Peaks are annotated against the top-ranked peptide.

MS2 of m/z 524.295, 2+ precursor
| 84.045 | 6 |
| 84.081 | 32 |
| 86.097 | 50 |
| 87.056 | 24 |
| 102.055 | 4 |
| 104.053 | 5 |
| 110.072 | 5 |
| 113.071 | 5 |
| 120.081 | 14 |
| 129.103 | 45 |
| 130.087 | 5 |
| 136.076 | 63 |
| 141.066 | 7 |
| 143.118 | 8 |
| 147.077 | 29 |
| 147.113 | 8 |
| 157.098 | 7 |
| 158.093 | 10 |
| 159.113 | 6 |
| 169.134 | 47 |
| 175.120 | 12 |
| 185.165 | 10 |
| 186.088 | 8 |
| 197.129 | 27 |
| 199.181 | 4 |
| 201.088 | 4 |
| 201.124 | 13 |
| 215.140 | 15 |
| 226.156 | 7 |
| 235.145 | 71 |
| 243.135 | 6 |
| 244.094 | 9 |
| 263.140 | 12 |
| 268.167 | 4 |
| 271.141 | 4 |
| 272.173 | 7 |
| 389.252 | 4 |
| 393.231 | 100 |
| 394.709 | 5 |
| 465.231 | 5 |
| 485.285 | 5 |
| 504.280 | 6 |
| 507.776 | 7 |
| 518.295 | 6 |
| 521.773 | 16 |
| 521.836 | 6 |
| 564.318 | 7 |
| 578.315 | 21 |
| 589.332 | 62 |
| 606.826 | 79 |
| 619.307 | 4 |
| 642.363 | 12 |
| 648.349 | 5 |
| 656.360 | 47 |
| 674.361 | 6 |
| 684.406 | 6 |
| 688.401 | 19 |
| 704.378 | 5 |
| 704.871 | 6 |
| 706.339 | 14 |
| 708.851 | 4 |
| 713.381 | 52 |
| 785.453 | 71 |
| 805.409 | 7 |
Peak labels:
84.045  immonium E-18
86.097  immonium L/I
102.055  immonium E
136.076  immonium Y
158.093  y1-17
169.134  VP-28 internal
175.120  y1
197.129  VP internal
201.088  AE internal
215.140  TI internal
235.145  a2
263.140  b2
268.167  PVA internal
389.252  y3
393.231  y7(2+)
518.295  y4
589.332  y5
688.401  y6
785.453  y7
Sequences that fit:
1. YVPVAETIR (0.99)
PTMs: none
Cleavages seen: 6 of 8
Observed mass: 1046.575 Da
Order not shown by the fragments: Y1-V2, T7-I8
Probable second peptide in the scan: ELVSDIESR, 2+, precursor 524.27. Ions: b2 243.135, y4 504.280, y5 619.307, y6 706.339, y7 805.409

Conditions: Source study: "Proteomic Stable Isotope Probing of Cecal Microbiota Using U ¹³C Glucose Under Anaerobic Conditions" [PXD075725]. Recorded for this sample: organism: mouse cecal microbiota; treatment: 100% U-13C glucose labelling; medium: deoxygenated M9 medium with 0.3 g/L sodium thioglycolate; setting: anaerobic incubation. Digestion enzyme: trypsin. Instrument = Orbitrap Fusion Lumos; fragmentation = HCD.